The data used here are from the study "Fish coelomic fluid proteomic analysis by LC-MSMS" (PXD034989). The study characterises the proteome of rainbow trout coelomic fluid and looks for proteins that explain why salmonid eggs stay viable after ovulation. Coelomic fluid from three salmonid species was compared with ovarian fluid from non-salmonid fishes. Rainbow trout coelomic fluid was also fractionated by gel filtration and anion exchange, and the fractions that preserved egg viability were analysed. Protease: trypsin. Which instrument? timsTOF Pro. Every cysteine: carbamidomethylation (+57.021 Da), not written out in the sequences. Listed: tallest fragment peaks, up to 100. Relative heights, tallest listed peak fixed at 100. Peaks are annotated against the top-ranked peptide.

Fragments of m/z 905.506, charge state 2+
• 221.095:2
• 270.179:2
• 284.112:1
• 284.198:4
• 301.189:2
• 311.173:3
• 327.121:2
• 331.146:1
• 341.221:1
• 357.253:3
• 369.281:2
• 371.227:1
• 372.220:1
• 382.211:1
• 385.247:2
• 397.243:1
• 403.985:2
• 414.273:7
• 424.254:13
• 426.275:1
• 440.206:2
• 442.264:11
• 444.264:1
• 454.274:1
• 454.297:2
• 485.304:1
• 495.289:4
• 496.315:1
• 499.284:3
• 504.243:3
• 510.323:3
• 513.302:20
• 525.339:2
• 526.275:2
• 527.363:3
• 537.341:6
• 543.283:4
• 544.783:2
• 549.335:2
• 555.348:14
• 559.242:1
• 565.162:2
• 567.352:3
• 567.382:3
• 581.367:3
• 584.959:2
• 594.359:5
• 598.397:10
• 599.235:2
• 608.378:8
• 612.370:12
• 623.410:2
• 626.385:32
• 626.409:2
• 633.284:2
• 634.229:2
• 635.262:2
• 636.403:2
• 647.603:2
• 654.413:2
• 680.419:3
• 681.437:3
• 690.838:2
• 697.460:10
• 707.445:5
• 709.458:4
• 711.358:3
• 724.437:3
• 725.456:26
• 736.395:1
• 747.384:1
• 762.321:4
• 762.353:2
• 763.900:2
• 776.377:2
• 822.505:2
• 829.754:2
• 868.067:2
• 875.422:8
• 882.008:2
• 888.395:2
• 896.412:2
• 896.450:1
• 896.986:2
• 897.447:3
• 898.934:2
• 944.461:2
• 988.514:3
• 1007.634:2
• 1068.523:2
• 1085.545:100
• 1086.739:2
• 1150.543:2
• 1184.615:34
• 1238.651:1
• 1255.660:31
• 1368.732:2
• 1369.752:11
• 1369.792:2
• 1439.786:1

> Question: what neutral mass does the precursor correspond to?
Applying (m/z − 1.00728) × 2 yields 1808.997 Da.

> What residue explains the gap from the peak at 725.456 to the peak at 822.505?
With a residue mass of 97.053, proline (P) matches the gap of 97.049.

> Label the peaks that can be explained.
284.198 = b3; 371.227 = b4; 385.247 = internal IISA; 414.273 = a5; 424.254 = b5-H2O; 442.264 = b5; 504.243 = y4; 537.341 = b6-H2O; 543.283 = y9(2+); 555.348 = b6; 608.378 = b7-H2O; 626.385 = b7; 633.284 = y5; 697.460 = a8; 707.445 = b8-H2O; 711.358 = internal PLLEEE; 725.456 = b8; 762.321 = y6; 763.900 = y14(2+); 822.505 = b9; 875.422 = y7; 896.986 = precursor-NH3(2+); 988.514 = y8; 1068.523 = y9-NH3; 1085.545 = y9; 1184.615 = y10; 1255.660 = y11; 1368.732 = y12; 1439.786 = y13

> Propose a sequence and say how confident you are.
GIISALAVPLLEEENNK
Confidence: 99%
Could also be: none found

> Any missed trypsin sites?
None were missed.